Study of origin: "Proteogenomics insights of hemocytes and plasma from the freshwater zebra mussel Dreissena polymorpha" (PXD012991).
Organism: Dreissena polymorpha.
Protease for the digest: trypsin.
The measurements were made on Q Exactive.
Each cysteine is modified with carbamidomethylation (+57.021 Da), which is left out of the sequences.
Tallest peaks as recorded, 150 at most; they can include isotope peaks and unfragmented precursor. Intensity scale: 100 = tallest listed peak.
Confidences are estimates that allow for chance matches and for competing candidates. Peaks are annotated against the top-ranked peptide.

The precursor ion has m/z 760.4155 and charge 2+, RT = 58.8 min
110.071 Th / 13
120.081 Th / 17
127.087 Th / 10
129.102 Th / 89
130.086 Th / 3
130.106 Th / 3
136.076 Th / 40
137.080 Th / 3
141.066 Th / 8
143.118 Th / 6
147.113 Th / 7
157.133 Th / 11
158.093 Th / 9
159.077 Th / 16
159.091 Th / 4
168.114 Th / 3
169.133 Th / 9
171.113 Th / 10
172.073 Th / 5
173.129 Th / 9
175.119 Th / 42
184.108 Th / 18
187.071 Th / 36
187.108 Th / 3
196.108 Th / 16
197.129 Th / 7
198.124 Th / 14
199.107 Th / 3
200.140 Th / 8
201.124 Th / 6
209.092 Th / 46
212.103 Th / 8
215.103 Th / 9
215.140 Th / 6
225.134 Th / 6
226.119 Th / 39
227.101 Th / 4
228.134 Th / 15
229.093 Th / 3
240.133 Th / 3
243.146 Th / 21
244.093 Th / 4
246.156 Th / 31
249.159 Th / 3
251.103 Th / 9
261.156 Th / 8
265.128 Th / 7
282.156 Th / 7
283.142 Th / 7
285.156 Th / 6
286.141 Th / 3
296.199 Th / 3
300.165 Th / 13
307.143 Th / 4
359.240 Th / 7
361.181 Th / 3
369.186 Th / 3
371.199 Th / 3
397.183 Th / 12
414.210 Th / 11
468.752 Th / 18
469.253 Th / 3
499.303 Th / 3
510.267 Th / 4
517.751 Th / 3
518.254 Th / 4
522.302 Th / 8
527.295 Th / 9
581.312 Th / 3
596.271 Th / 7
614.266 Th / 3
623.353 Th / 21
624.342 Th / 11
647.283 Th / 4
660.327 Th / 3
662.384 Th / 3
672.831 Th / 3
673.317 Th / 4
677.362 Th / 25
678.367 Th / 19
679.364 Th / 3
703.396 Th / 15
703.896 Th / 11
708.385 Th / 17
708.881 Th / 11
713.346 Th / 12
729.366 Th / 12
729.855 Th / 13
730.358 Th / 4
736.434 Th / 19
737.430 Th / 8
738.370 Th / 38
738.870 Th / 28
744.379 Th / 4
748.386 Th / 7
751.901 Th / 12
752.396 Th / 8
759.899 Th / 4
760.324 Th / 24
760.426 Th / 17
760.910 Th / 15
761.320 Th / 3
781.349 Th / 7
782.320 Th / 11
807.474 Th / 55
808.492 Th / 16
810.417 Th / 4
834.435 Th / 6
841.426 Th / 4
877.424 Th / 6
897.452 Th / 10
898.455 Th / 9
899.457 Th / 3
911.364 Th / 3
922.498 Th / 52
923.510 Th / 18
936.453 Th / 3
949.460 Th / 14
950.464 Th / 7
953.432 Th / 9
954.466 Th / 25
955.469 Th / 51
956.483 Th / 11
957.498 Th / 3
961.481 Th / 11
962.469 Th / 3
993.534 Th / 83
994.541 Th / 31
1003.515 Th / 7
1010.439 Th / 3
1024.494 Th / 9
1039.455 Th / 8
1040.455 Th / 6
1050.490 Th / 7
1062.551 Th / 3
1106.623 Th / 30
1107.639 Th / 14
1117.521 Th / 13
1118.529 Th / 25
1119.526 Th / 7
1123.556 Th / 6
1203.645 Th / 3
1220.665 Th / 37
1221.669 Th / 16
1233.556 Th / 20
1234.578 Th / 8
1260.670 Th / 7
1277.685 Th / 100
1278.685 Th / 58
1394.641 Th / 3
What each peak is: y1 175.12; y2 246.16; y3 359.24; y4 522.30; y5 623.35; y6 736.43; y7 807.47; y8 922.50; y9 993.53; y10 1106.62; y11 1220.67; y12 1277.69; y13(2+) 703.40; b2 243.15; b3 300.17; b4 414.21; b5 527.30; y1-NH3 158.09; y11-NH3 1203.65; y12-NH3 1260.67; b2-H2O 225.13; b2-NH3 226.12; b3-H2O 282.16; b3-NH3 283.14; b4-NH3 397.18; b5-NH3 510.27; b6-NH3 581.31; parent-NH3(2+) 751.90; internal AD-CO 159.08; internal GN 172.07; internal AD 187.07; internal IT-H2O 197.13; internal NL-CO 200.14; internal IT 215.14; internal NL 228.13; internal GNL 285.16; imm Y 136.08; imm Y iso1 137.08; y13(2+) iso1 703.90; parent-NH3(2+) iso1 752.40; y8 iso1 923.51; y9 iso1 994.54; y11 iso1 1221.67; y12 iso1 1278.69
Peptide candidates: {"NKGNLADAITYIAR": 0.99}
Calculated mass: 1518.8154 Da
Protein match: Uncharacterized protein (DPMN_045065, A0A9D4I114)
Protein positions: 193-206
Observed mass: 1518.816 Da